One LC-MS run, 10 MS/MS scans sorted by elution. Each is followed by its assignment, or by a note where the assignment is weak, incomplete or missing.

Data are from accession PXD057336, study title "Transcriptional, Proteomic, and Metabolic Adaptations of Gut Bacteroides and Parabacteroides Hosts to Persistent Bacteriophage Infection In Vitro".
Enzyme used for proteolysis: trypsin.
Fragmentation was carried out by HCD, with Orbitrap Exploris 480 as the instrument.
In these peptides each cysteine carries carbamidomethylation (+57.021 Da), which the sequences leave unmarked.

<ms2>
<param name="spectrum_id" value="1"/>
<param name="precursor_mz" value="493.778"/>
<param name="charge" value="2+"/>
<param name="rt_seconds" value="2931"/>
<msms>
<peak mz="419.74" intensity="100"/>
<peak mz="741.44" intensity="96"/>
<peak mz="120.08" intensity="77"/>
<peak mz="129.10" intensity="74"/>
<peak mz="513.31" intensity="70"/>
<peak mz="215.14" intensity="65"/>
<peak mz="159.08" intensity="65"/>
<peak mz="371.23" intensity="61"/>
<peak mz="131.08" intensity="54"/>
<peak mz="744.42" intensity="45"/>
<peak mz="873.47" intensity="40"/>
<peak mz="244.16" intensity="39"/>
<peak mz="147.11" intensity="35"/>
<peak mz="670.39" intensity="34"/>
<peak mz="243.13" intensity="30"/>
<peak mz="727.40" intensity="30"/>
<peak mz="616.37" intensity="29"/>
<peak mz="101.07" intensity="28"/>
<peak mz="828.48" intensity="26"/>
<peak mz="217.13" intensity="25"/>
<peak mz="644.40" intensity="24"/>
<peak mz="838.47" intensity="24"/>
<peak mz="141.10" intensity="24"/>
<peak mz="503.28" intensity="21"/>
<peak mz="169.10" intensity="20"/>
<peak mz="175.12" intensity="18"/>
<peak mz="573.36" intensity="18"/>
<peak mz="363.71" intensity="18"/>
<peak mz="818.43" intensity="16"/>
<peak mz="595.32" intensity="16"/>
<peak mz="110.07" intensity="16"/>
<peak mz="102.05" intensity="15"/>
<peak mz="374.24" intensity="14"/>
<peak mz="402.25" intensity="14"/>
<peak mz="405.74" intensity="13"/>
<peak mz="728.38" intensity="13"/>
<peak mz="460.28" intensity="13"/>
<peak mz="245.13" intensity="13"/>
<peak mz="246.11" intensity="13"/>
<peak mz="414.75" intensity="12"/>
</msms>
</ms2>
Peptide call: SASPALAIEK
Confidence in the match: very likely
Elemental formula: C43H75N11O15; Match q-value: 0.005
Explained peaks:
m/z 129.10: y1-H2O
m/z 159.08: b2
m/z 371.23: y7^2
m/z 131.08: a2
m/z 147.11: y1
m/z 828.48: y8
m/z 644.40: y6
m/z 573.36: y5
m/z 102.05: immonium E
m/z 405.74: y8-H2O^2
m/z 460.28: y4
m/z 246.11: b3
m/z 414.75: y8^2
Apparently also in the isolation window: LEQIENLK (2+, m/z 493.78): b2 243.13, y3 374.24, y4 503.28, y5 616.37, y6 744.42, y7 873.47

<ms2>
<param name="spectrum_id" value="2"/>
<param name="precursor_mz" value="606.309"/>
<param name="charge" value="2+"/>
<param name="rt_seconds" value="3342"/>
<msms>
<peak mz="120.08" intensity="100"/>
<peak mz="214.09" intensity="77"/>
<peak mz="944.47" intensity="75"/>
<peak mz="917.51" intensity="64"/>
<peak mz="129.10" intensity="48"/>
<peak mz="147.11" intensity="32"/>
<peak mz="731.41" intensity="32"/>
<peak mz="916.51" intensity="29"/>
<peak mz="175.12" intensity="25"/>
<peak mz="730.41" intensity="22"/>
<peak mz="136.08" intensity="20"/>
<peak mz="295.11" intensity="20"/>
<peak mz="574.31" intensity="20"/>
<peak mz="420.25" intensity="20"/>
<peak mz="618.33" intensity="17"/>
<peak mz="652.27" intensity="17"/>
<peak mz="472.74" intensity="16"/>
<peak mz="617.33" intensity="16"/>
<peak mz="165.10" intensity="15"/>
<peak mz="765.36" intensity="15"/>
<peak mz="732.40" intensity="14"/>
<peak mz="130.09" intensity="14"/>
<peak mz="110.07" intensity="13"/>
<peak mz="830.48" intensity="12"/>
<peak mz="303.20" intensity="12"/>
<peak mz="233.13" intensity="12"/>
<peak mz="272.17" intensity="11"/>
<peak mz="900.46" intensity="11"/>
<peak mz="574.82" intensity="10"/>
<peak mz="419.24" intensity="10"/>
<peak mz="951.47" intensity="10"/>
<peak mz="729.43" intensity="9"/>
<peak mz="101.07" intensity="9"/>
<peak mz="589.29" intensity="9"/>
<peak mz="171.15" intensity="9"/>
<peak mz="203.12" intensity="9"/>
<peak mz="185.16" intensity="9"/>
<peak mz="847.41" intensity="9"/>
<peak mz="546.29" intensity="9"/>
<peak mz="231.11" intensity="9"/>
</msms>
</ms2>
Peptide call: unidentified

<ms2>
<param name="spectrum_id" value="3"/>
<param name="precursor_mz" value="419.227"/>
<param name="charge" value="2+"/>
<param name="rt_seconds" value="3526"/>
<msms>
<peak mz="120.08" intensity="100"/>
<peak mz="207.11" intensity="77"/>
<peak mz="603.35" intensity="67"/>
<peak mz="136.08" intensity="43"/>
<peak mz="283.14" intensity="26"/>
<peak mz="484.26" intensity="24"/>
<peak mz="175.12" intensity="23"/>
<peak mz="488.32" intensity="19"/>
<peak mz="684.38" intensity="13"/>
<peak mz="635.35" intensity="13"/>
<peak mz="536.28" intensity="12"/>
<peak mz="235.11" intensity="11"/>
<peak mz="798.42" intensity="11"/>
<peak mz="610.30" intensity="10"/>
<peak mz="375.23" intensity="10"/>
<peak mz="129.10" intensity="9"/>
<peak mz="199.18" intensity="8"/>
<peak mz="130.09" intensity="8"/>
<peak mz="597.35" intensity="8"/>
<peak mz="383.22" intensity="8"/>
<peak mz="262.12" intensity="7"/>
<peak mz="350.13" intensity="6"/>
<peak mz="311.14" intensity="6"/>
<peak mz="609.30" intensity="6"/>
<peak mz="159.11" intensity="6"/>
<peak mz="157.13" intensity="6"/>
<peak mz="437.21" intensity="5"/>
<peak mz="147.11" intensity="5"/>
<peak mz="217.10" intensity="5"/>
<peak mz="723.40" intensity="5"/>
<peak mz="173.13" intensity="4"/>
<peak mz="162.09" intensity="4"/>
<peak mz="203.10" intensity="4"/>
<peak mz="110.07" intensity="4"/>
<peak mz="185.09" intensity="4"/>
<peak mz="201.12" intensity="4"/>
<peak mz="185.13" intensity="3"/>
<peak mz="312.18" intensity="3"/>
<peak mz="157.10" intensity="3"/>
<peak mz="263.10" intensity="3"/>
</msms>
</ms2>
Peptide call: SFDLTVR
Confidence in the match: long shot
Explained peaks:
m/z 120.08: immonium F
m/z 207.11: a2
m/z 603.35: y5
m/z 175.12: y1
m/z 488.32: y4
m/z 235.11: b2
m/z 375.23: y3
m/z 350.13: b3
m/z 217.10: b2-H2O
m/z 173.13: internal TV-CO
m/z 201.12: internal TV
m/z 263.10: internal FD
Apparently also in the isolation window: FYFNSLTAHR (3+, m/z 419.21): b2 311.14, y3 383.22, y4 484.26, y5 597.35, y6 684.38, y7 798.42

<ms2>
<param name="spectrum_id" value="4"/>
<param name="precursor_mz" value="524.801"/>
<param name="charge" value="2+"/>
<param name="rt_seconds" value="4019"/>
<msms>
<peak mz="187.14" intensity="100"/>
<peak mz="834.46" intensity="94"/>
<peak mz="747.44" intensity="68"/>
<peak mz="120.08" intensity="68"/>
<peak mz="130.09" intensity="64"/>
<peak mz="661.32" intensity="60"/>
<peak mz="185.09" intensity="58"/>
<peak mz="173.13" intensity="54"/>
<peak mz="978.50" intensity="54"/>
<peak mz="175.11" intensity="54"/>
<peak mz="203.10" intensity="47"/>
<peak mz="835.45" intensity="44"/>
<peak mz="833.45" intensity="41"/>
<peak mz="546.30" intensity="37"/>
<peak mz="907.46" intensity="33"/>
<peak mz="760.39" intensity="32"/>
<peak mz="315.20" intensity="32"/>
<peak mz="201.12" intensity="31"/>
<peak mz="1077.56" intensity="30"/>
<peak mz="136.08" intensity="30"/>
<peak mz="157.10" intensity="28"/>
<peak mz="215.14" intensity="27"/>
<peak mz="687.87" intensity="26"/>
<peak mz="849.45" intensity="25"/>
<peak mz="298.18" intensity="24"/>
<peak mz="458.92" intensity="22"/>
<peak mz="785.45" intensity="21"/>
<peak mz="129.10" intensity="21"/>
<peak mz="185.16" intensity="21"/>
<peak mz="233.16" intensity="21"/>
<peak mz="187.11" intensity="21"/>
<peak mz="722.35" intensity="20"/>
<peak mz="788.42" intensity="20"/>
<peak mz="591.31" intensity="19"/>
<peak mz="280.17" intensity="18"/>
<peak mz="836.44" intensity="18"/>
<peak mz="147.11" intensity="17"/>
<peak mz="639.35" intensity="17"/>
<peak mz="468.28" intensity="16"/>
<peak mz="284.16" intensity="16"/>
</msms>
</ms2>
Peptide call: unassigned

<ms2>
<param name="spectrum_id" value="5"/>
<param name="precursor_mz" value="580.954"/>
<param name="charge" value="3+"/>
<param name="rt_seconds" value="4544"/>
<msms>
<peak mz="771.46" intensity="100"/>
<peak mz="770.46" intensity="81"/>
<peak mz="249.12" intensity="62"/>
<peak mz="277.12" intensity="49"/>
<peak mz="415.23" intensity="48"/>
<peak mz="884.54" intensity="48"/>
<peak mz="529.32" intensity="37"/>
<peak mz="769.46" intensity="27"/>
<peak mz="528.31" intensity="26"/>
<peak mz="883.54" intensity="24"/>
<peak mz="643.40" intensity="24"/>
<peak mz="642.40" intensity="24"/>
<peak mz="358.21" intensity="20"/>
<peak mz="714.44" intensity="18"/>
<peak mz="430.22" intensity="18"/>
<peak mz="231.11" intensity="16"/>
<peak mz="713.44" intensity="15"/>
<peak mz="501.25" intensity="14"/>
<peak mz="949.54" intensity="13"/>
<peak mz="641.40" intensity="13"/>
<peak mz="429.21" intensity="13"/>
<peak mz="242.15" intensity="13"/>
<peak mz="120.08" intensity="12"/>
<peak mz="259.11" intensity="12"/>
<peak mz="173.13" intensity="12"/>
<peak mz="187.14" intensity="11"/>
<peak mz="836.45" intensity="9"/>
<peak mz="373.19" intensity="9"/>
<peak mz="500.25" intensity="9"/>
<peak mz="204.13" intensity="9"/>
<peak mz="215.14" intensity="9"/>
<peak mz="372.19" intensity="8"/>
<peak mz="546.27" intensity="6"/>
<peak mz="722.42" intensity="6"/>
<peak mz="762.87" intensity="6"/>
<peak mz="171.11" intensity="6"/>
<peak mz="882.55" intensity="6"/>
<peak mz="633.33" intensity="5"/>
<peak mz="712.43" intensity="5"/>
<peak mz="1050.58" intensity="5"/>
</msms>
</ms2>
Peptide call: no confident match
Some peaks fit a peptide that may have been co-isolated: EFIGAIIGPGGK (2+, m/z 579.83): y2 204.13, b2 277.12, y4 358.21, y5 415.23, y6 528.31, y7 641.40, y8 712.43, y9 769.46, y10 882.55

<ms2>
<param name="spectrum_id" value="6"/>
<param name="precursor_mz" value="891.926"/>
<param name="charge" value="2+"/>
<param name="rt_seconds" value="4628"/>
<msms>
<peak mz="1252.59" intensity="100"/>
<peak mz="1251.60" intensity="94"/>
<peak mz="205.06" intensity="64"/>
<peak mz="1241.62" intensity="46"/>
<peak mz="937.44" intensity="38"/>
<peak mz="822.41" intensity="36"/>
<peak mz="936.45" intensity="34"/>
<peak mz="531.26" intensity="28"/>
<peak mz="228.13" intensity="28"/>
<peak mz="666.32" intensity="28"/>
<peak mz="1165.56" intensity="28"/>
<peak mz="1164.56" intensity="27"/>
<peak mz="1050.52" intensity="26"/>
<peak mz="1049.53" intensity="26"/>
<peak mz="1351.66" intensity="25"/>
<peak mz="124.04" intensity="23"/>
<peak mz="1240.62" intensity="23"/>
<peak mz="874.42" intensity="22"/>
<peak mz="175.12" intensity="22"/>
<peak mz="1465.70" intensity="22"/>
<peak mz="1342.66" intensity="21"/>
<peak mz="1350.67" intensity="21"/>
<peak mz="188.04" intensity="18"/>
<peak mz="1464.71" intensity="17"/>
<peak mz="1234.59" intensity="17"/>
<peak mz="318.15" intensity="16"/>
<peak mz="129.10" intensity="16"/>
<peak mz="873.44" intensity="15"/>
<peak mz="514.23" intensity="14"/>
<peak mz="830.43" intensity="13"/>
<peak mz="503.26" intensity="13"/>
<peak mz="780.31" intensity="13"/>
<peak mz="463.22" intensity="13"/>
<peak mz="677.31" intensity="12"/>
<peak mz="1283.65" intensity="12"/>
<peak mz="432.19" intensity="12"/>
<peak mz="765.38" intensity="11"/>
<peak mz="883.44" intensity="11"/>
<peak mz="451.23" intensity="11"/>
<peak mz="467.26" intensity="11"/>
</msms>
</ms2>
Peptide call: none found
Some peaks fit a peptide that may have been co-isolated: GM[Oxidation]LNVSDLNGVNTFER (2+, m/z 891.43): y1 175.12, b2 205.06, b3 318.15, b4 432.19, b5 531.26, y5 666.32, y7 822.41, y8 936.45, y9 1049.53, y10 1164.56, y11 1251.60, y12 1350.67, y13 1464.71

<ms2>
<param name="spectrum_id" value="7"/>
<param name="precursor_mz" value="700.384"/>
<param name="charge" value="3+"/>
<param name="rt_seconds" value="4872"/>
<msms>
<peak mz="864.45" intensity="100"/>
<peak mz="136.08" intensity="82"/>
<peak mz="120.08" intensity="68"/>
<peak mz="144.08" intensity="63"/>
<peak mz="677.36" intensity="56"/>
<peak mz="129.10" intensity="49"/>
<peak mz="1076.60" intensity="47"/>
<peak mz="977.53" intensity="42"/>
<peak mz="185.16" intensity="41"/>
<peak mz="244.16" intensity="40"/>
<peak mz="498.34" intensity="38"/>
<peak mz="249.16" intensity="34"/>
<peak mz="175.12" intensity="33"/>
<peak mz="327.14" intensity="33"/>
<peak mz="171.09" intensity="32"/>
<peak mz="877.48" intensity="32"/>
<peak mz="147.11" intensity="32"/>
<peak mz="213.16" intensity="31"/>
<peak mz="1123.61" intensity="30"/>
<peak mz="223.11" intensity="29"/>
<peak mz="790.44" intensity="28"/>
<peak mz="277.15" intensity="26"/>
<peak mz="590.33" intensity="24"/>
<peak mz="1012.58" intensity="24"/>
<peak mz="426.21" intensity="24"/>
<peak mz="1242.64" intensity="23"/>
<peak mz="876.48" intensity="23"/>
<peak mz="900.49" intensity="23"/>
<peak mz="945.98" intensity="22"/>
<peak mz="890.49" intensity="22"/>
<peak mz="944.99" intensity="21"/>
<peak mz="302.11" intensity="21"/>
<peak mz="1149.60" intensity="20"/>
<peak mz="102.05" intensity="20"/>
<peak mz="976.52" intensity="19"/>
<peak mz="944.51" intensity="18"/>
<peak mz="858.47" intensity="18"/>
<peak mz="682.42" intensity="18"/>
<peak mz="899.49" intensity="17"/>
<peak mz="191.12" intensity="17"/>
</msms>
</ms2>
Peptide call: no confident match

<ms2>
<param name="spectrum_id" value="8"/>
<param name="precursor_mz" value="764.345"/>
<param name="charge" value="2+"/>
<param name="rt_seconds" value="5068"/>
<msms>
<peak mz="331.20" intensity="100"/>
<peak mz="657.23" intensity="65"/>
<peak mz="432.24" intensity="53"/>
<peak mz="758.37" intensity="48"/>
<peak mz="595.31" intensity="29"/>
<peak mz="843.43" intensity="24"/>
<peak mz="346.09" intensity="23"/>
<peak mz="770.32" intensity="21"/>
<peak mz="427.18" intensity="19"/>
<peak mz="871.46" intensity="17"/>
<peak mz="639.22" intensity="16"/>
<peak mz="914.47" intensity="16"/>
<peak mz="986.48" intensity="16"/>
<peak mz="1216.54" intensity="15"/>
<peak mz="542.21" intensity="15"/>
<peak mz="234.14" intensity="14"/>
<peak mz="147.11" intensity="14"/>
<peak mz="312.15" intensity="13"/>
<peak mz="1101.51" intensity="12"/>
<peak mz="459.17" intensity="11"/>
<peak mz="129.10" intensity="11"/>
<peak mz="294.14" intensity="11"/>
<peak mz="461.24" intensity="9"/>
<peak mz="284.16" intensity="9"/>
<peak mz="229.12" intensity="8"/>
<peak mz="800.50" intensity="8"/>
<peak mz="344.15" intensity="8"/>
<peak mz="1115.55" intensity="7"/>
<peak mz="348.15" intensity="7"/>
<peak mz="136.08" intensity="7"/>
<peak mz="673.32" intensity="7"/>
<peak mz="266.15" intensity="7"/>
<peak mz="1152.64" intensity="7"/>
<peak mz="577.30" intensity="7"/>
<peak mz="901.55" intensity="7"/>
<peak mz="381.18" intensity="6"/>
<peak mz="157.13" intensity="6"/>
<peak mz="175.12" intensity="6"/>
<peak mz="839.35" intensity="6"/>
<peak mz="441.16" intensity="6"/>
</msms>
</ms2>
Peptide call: no reliable match

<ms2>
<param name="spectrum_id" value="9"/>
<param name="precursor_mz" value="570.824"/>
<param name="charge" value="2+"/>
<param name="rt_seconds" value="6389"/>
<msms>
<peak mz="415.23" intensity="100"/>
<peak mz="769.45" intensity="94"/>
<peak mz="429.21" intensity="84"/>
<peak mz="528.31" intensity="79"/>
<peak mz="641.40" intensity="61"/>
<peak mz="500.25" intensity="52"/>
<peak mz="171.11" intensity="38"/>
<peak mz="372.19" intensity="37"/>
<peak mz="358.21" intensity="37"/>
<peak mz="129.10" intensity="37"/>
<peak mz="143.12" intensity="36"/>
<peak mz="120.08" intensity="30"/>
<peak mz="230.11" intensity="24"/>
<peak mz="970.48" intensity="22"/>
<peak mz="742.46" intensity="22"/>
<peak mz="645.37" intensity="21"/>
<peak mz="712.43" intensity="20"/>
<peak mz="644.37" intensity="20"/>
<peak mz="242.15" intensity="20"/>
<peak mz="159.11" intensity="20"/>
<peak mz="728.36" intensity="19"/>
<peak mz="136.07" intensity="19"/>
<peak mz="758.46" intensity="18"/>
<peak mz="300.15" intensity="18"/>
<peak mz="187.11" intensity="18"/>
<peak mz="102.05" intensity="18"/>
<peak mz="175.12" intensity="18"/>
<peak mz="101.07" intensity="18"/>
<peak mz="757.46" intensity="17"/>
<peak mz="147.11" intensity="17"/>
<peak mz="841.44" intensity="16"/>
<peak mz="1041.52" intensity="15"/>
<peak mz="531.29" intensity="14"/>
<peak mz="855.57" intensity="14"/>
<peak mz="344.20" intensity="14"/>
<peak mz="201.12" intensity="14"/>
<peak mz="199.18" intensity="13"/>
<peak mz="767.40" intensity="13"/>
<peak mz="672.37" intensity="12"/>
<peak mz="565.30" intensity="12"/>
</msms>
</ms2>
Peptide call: unknown
Some peaks fit a peptide that may have been co-isolated: VAELYAAFEK (2+, m/z 570.80): y1 147.11, b2 171.11, b3 300.15, y5 565.30, y6 728.36, y7 841.44, y8 970.48, y9 1041.52

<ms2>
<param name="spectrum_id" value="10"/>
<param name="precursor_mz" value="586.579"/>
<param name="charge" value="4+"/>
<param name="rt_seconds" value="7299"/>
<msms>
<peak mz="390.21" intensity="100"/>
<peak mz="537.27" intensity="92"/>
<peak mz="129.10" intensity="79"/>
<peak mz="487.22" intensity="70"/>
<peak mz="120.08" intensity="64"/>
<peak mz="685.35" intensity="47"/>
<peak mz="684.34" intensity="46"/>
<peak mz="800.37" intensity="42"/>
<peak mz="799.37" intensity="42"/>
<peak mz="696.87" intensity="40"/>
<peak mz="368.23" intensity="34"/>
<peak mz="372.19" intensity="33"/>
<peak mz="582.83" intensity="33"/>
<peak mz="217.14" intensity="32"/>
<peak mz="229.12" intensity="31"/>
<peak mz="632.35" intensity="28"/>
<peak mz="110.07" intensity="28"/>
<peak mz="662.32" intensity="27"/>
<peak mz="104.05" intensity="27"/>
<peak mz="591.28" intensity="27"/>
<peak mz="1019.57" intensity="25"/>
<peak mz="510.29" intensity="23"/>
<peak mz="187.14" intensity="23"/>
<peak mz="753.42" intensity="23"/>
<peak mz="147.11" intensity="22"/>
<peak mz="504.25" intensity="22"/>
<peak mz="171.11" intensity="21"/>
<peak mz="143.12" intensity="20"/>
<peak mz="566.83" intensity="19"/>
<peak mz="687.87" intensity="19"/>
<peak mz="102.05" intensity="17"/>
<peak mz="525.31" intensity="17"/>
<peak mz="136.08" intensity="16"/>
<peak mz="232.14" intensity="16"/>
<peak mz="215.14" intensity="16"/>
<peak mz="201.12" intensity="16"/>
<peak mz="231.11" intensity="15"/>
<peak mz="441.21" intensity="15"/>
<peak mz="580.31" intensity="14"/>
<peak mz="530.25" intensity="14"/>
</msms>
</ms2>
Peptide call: unknown